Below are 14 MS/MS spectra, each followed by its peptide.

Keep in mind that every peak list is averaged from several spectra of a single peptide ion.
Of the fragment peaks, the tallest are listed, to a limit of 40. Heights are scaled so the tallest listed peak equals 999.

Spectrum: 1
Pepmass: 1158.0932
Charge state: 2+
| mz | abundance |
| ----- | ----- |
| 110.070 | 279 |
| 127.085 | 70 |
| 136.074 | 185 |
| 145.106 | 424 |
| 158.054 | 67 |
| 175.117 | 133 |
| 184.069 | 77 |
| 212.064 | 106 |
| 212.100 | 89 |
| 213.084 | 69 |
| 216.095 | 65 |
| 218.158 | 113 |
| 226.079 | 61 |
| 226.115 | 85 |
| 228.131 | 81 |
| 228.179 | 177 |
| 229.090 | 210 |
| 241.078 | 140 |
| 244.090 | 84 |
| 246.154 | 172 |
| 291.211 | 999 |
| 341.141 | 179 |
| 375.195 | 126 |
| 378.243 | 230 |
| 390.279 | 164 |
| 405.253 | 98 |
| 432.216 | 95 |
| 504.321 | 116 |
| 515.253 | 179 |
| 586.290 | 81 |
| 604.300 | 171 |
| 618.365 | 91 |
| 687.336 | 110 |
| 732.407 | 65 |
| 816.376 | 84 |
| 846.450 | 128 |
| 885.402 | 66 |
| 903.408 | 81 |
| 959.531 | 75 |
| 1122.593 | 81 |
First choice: (+144.10)-TEGTAM(+15.99)ESLLYLNNNNVK(+144.10) [99%]
PTMs: an iTRAQ 4-plex tag on the N-terminus, oxidation on M6 and an iTRAQ 4-plex tag on K18
Share of listed intensity explained: 65%
Taxon: Plasmodium falciparum
Fragment matches: 136.074 -> imm. Y; 145.106 -> whole tag; 218.158 -> a1+; 228.131 -> int(LN); 229.090 -> int(NN); 246.154 -> b1+; 291.211 -> y1+; 375.195 -> b2+; 390.279 -> y2+; 432.216 -> b3+; 504.321 -> y3+; 515.253 -> b4-H2O+; 586.290 -> b5-H2O+; 604.300 -> b5+; 618.365 -> y4+; 687.336 -> b6-CH4SO+; 732.407 -> y5+; 816.376 -> b7-CH4SO+; 846.450 -> y6+; 903.408 -> b8-CH4SO+; 959.531 -> y7+; 1122.593 -> y8+

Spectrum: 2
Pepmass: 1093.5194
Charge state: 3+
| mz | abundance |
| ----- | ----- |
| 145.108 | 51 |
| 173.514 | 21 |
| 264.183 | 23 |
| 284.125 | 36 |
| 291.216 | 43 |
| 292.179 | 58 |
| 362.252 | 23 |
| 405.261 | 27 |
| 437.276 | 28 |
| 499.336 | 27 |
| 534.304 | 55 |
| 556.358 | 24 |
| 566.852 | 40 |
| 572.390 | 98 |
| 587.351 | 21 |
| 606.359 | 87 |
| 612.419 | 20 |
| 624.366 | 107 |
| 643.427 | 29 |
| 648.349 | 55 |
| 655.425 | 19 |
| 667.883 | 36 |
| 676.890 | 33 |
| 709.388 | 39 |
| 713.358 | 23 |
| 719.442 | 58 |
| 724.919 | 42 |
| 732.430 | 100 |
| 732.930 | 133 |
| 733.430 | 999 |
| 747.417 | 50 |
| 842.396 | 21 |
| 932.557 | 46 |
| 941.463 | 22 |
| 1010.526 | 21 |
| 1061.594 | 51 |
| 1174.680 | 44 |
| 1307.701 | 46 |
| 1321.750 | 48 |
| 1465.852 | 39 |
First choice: (+144.10)-SHC(+57.02)IAEVENDEM(+15.99)PADLPSLAADFVESK(+144.10) [90%]
PTMs: an iTRAQ 4-plex tag on the N-terminus, carbamidomethylation on C3, oxidation on M12 and an iTRAQ 4-plex tag on K27
Share of listed intensity explained: 11%
Fragment matches: 145.108 -> whole tag; 291.216 -> y1+; 606.359 -> y4+; 713.358 -> b5+; 842.396 -> b6+; 941.463 -> b7+; 1010.526 -> y8+; 1307.701 -> y11+

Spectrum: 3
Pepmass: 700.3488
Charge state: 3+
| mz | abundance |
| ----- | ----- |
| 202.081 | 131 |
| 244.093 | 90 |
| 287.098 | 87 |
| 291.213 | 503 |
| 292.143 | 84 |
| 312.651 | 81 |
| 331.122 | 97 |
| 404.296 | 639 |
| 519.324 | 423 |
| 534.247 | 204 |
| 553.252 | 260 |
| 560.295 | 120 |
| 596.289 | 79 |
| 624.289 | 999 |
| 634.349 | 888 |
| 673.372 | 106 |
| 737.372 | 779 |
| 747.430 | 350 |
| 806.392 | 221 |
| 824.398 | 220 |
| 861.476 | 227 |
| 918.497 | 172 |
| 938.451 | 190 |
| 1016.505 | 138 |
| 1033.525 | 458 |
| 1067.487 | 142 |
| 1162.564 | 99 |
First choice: (+144.10)-M(+15.99)FNALSNENGNLDDLK(+144.10) [99%]
PTMs: an iTRAQ 4-plex tag on the N-terminus, oxidation on M1 and an iTRAQ 4-plex tag on K16
Share of listed intensity explained: 86%
Fragment matches: 202.081 -> int(SN); 244.093 -> int(NE); 291.213 -> y1+; 292.143 -> b1+; 331.122 -> int(SNE); 404.296 -> y2+; 519.324 -> y3+; 553.252 -> b3+; 560.295 -> b4-CH4SO+; 596.289 -> a4+; 624.289 -> b4+; 634.349 -> y4+; 673.372 -> b5-CH4SO+; 737.372 -> b5+; 747.430 -> y5+; 806.392 -> b6-H2O+; 824.398 -> b6+; 861.476 -> y6+; 918.497 -> y7+; 938.451 -> b7+; 1067.487 -> b8+

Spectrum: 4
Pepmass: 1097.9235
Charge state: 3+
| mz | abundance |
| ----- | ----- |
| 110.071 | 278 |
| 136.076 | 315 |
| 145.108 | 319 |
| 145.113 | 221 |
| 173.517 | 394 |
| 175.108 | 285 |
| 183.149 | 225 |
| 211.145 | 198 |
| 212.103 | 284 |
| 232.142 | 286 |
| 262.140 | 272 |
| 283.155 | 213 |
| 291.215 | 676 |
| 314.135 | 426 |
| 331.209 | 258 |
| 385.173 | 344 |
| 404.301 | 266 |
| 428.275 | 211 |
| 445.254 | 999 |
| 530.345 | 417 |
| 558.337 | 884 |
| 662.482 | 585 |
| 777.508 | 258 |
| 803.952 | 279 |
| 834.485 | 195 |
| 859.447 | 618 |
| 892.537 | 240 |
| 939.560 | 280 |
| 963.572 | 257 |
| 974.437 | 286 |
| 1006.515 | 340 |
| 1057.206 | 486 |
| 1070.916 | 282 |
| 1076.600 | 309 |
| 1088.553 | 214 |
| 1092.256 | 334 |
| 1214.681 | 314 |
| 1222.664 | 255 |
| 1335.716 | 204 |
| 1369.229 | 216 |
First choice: (+144.10)-SVNLWDFFM(+15.99)NPLLLNINHADDK(+144.10)VK(+144.10) [99%]
PTMs: an iTRAQ 4-plex tag on the N-terminus, oxidation on M9, an iTRAQ 4-plex tag on K22 and an iTRAQ 4-plex tag on K24
Share of listed intensity explained: 62%
Fragment matches: 110.071 -> imm. H; 145.108 -> whole tag; 183.149 -> int(PL-CO); 211.145 -> int(PL); 212.103 -> int(NP); 232.142 -> b1+; 291.215 -> y1+; 331.209 -> b2+; 445.254 -> b3+; 530.345 -> a4+; 558.337 -> b4+; 662.482 -> y3+; 777.508 -> y4+; 834.485 -> y12++; 859.447 -> b6+; 892.537 -> y5+; 939.560 -> y14++; 963.572 -> y6+; 1006.515 -> b7+; 1076.600 -> precursor-CH4SO+++; 1092.256 -> precursor-NH3+++; 1214.681 -> y8+

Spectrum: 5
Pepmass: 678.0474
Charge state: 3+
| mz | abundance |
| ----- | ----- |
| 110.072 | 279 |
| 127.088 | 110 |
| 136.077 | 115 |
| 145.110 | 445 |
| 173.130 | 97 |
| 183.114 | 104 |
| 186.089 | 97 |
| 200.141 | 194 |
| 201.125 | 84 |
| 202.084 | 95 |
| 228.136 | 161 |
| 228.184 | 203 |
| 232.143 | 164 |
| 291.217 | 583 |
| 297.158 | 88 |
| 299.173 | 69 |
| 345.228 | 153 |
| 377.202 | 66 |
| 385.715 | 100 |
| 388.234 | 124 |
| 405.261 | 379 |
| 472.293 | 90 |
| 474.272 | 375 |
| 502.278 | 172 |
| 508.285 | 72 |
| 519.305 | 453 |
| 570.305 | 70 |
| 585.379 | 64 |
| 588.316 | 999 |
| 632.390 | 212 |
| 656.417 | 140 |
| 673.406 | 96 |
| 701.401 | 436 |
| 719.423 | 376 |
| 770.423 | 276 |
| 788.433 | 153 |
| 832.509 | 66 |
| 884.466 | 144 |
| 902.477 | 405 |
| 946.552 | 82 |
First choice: (+144.10)-SLENLSNIANLSLNNK(+144.10) [99%]
PTMs: an iTRAQ 4-plex tag on the N-terminus and an iTRAQ 4-plex tag on K16
Share of listed intensity explained: 84%
Fragment matches: 145.110 -> whole tag; 173.130 -> int(LS-CO); 183.114 -> int(LS-H2O); 186.089 -> int(AN); 200.141 -> int(NL-CO); 201.125 -> int(LS); 202.084 -> int(SN); 228.136 -> int(NL); 232.143 -> b1+; 291.217 -> y1+; 299.173 -> int(NIA); 345.228 -> b2+; 388.234 -> y2-NH3+; 405.261 -> y2+; 474.272 -> b3+; 502.278 -> y3-NH3+; 519.305 -> y3+; 570.305 -> b4-H2O+; 588.316 -> b4+; 632.390 -> y4+; 673.406 -> a5+; 701.401 -> b5+; 719.423 -> y5+; 770.423 -> b6-H2O+; 788.433 -> b6+; 832.509 -> y6+; 884.466 -> b7-H2O+; 902.477 -> b7+; 946.552 -> y7+

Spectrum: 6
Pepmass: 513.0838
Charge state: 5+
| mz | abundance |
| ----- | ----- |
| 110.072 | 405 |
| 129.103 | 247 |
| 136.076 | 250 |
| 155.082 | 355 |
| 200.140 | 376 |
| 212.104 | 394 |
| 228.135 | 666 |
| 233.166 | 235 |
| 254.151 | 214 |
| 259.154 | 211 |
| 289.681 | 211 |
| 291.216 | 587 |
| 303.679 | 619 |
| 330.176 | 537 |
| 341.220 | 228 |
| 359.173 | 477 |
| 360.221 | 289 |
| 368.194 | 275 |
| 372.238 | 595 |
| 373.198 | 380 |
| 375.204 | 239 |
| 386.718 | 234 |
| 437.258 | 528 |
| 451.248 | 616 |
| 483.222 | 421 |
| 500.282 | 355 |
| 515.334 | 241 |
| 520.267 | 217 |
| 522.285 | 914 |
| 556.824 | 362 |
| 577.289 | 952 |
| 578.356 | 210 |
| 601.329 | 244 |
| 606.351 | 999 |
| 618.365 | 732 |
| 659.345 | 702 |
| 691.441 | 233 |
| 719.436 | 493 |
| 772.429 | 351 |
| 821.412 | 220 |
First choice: (+144.10)-NIPHIPGVNDTFLNILHAC(+57.02)K(+144.10) [99%]
PTMs: an iTRAQ 4-plex tag on the N-terminus, carbamidomethylation on C19 and an iTRAQ 4-plex tag on K20
Share of listed intensity explained: 73%
Taxon: Plasmodium falciparum
Fragment matches: 110.072 -> imm. H; 155.082 -> int(PG); 200.140 -> int(LN-CO); 228.135 -> int(LN); 254.151 -> int(PGV); 259.154 -> b1+; 291.216 -> y1+; 303.679 -> b4++; 330.176 -> y4++; 341.220 -> int(LNI); 360.221 -> b5++; 368.194 -> int(PGVN); 372.238 -> b2+; 375.204 -> int(FLN); 386.718 -> y5++; 437.258 -> b7++; 451.248 -> y2+; 483.222 -> int(PGVND); 500.282 -> y7++; 522.285 -> y3+; 556.824 -> y8++; 578.356 -> a4+; 601.329 -> b10++; 606.351 -> b4+; 659.345 -> y4+; 691.441 -> a5+; 719.436 -> b5+; 772.429 -> y5+

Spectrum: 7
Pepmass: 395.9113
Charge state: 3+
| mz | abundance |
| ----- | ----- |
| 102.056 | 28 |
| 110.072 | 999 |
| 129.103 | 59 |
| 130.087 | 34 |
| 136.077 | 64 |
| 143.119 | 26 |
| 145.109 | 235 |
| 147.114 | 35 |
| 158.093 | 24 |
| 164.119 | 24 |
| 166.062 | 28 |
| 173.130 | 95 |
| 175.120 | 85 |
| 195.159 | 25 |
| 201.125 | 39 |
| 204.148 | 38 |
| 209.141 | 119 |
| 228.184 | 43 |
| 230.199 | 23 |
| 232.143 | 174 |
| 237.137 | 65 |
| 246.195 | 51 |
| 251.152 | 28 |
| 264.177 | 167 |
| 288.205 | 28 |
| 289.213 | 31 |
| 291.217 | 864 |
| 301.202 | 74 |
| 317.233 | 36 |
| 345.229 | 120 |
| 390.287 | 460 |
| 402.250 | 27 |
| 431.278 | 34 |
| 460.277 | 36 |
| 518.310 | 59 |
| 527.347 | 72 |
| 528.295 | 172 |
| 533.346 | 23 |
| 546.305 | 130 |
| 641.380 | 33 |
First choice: (+144.10)-SINSLHVK(+144.10) [99%]
PTMs: an iTRAQ 4-plex tag on the N-terminus and an iTRAQ 4-plex tag on K8
Share of listed intensity explained: 84%
Fragment matches: 110.072 -> imm. H; 145.109 -> whole tag; 173.130 -> int(SL-CO); 201.125 -> int(SL); 204.148 -> a1+; 209.141 -> int(HV-CO); 232.143 -> b1+; 237.137 -> int(HV); 251.152 -> int(LH); 264.177 -> y3++; 291.217 -> y1+; 317.233 -> a2+; 345.229 -> b2+; 390.287 -> y2+; 431.278 -> a3+; 518.310 -> a4+; 527.347 -> y3+; 528.295 -> b4-H2O+; 546.305 -> b4+; 641.380 -> b5-H2O+

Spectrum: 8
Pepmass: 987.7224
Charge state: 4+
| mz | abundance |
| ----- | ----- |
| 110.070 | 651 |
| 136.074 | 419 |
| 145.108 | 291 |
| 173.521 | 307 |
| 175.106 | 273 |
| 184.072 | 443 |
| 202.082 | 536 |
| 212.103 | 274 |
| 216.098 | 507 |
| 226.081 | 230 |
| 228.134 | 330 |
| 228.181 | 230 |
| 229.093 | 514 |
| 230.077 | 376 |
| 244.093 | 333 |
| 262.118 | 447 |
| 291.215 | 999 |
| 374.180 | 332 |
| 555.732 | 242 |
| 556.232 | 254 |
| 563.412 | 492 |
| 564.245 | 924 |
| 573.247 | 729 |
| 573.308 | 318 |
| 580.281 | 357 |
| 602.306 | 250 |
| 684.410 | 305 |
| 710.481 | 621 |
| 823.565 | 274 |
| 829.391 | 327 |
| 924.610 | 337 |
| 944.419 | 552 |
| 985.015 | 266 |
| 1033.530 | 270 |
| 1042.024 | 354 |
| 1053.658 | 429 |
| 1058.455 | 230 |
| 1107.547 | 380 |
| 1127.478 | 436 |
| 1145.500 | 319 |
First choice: (+144.10)-NDNLNNDNSLFNSQMDNNENETNVETLFK(+144.10)K(+144.10) [90%]
PTMs: an iTRAQ 4-plex tag on the N-terminus, an iTRAQ 4-plex tag on K29 and an iTRAQ 4-plex tag on K30
Share of listed intensity explained: 64%
Fragment matches: 145.108 -> whole tag; 184.072 -> int(NS-H2O); 202.082 -> int(NS); 216.098 -> int(SQ); 226.081 -> int(NE-H2O); 228.134 -> int(NL); 229.093 -> int(NN); 230.077 -> int(DN); 244.093 -> int(NE); 262.118 -> int(FN); 291.215 -> y1+; 374.180 -> b2+; 563.412 -> y2+; 684.410 -> y9++; 710.481 -> y3+; 823.565 -> y4+; 829.391 -> b6+; 924.610 -> y5+; 944.419 -> b7+; 1042.024 -> y15++; 1053.658 -> y6+; 1058.455 -> b8+; 1107.547 -> y16++; 1127.478 -> b9-H2O+; 1145.500 -> b9+

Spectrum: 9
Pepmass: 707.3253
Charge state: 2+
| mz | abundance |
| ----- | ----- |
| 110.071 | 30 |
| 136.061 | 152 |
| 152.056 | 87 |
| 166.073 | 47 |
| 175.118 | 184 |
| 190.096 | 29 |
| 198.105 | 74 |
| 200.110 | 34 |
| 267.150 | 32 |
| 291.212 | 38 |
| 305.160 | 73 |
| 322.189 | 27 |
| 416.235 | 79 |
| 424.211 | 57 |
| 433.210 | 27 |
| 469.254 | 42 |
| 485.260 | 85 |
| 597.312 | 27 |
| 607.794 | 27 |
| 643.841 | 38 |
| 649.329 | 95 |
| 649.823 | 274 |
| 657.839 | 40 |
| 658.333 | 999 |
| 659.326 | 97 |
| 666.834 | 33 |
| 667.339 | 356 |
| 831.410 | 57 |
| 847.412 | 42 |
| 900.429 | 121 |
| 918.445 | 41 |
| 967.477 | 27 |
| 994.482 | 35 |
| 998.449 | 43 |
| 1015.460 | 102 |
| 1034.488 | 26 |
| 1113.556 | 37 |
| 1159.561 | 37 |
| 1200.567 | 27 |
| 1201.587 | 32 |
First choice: (+144.10)-RDS(+79.97)SFQFFR [95%]
PTMs: an iTRAQ 4-plex tag on the N-terminus and phosphorylation on S3
Share of listed intensity explained: 52%
Fragment matches: 175.118 -> y1+; 305.160 -> y2-NH3+; 322.189 -> y2+; 416.235 -> b2+; 424.211 -> b6-H3PO4++; 469.254 -> y3+; 485.260 -> b3-H3PO4+; 597.312 -> y4+; 658.333 -> precursor-H3PO4++; 831.410 -> y6+; 847.412 -> b6-H3PO4+; 900.429 -> y7-H3PO4+; 994.482 -> b7-H3PO4+; 1015.460 -> y8-H3PO4+

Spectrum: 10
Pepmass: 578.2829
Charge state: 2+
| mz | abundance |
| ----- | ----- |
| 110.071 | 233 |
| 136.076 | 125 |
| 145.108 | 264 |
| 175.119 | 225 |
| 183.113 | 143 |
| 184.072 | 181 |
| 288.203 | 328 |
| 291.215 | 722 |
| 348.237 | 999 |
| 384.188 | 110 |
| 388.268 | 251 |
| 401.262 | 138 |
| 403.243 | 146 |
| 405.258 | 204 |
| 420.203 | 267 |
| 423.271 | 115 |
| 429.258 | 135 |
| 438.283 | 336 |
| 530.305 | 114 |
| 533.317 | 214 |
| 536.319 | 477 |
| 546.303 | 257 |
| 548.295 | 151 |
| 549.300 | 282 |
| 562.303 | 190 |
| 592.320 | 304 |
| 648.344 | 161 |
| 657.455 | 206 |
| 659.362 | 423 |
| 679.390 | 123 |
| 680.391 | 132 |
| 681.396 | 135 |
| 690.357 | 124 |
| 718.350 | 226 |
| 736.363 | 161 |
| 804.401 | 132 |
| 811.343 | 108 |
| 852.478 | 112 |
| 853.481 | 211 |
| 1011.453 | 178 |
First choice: (+144.10)-SLFEDMNR [90%]
PTMs: an iTRAQ 4-plex tag on the N-terminus
Share of listed intensity explained: 13%
Fragment matches: 145.108 -> whole tag; 175.119 -> y1+; 420.203 -> y3+; 718.350 -> b5-H2O+; 736.363 -> b5+; 811.343 -> y6+

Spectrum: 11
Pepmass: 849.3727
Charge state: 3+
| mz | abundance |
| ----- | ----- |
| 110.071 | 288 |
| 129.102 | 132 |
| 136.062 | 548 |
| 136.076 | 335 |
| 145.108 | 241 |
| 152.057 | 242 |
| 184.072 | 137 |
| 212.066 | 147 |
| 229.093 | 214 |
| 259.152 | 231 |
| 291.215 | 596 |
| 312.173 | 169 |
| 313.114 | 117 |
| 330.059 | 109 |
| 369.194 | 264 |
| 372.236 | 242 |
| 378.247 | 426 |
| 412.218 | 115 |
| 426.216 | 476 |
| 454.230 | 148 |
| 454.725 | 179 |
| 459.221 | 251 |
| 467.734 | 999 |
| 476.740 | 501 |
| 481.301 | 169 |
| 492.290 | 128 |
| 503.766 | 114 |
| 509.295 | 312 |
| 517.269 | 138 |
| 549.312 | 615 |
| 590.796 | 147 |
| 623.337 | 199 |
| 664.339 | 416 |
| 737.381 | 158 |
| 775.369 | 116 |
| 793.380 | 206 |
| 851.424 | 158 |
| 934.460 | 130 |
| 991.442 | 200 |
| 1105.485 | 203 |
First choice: (+144.10)-NIHNNNTVEYNS(+79.97)EEDGNSK(+144.10) [95%]
PTMs: an iTRAQ 4-plex tag on the N-terminus, phosphorylation on S12 and an iTRAQ 4-plex tag on K19
Share of listed intensity explained: 79%
Fragment matches: 110.071 -> imm. H; 136.076 -> imm. Y; 145.108 -> whole tag; 229.093 -> int(NN); 259.152 -> b1+; 291.215 -> y1+; 312.173 -> b4++; 369.194 -> b5++; 372.236 -> b2+; 378.247 -> y2+; 426.216 -> b6++; 467.734 -> b7-H2O++; 476.740 -> b7++; 481.301 -> a3+; 492.290 -> y3+; 509.295 -> b3+; 517.269 -> b8-H2O++; 549.312 -> y4+; 590.796 -> b9++; 623.337 -> b4+; 664.339 -> y5+; 737.381 -> b5+; 775.369 -> y6-H2O+; 793.380 -> y6+; 851.424 -> b6+; 934.460 -> b7-H2O+; 991.442 -> y8-H3PO4+; 1105.485 -> y9-H3PO4+

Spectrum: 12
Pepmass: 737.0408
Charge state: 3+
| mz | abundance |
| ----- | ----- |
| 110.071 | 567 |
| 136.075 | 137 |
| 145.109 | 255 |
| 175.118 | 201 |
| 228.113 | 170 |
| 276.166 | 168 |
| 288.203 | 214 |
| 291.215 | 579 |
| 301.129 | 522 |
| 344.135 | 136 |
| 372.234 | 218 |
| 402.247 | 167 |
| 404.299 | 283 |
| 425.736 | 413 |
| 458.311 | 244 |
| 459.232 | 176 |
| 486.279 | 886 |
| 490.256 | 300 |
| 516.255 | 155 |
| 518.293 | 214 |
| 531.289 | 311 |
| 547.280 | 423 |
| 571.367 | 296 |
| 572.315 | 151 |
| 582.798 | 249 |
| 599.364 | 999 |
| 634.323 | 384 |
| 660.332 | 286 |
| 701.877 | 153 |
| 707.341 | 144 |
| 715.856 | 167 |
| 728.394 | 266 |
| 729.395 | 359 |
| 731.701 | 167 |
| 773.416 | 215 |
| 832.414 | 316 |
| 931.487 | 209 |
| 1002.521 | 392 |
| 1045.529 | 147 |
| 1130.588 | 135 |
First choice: (+144.10)-NINIHNENANGTIENEIR [99%]
PTMs: an iTRAQ 4-plex tag on the N-terminus
Share of listed intensity explained: 53%
Fragment matches: 110.071 -> imm. H; 145.109 -> whole tag; 175.118 -> y1+; 288.203 -> y2+; 372.234 -> b2+; 425.736 -> b6++; 486.279 -> b3+; 490.256 -> b7++; 531.289 -> y4+; 547.280 -> b8++; 571.367 -> a4+; 582.798 -> b9++; 599.364 -> b4+; 660.332 -> y5+; 773.416 -> y6+; 931.487 -> y8+; 1045.529 -> y9+

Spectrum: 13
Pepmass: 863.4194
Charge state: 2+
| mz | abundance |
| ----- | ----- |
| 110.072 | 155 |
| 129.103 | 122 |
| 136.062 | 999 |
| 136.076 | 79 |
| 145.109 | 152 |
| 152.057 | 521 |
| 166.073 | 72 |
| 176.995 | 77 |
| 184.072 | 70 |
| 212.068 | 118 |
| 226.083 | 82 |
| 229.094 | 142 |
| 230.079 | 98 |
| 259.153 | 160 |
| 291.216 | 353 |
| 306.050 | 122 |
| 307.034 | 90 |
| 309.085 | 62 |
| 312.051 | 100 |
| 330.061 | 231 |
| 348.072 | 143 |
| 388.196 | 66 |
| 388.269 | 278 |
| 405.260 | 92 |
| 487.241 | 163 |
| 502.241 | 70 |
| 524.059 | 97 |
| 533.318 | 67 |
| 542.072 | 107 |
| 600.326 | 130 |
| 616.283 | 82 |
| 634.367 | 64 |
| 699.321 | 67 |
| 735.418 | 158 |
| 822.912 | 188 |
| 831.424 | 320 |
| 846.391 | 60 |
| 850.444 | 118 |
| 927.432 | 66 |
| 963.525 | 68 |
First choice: (+144.10)-NENNM(+15.99)LDTTNQK(+144.10) [99%]
PTMs: an iTRAQ 4-plex tag on the N-terminus, oxidation on M5 and an iTRAQ 4-plex tag on K12
Share of listed intensity explained: 29%
Fragment matches: 145.109 -> whole tag; 259.153 -> b1+; 291.216 -> y1+; 388.196 -> b2+; 502.241 -> b3+; 533.318 -> y3+; 616.283 -> b4+; 634.367 -> y4+; 699.321 -> b5-CH4SO+; 735.418 -> y5+; 831.424 -> precursor-CH4SO++; 850.444 -> y6+; 927.432 -> b7-CH4SO+; 963.525 -> y7+

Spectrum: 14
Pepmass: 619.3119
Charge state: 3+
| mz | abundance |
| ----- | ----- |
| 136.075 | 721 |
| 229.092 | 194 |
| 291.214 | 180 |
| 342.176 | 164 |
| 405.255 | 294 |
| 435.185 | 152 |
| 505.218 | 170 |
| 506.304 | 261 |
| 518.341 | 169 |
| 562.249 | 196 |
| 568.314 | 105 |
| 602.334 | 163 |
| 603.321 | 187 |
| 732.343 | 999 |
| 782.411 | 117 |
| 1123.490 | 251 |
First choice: (+144.10)-NMDNIYNNLNTNK(+144.10) [99%]
PTMs: an iTRAQ 4-plex tag on the N-terminus and an iTRAQ 4-plex tag on K13
Share of listed intensity explained: 83%
Fragment matches: 136.075 -> imm. Y; 229.092 -> int(NN); 291.214 -> y1+; 342.176 -> int(NNL); 405.255 -> y2+; 505.218 -> b3+; 506.304 -> y3+; 602.334 -> y4-H2O+; 603.321 -> y4-NH3+; 732.343 -> b5+; 1123.490 -> b8+

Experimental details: The biological source of the sample is Plasmodium falciparum. Spectra were acquired by HCD fragmentation.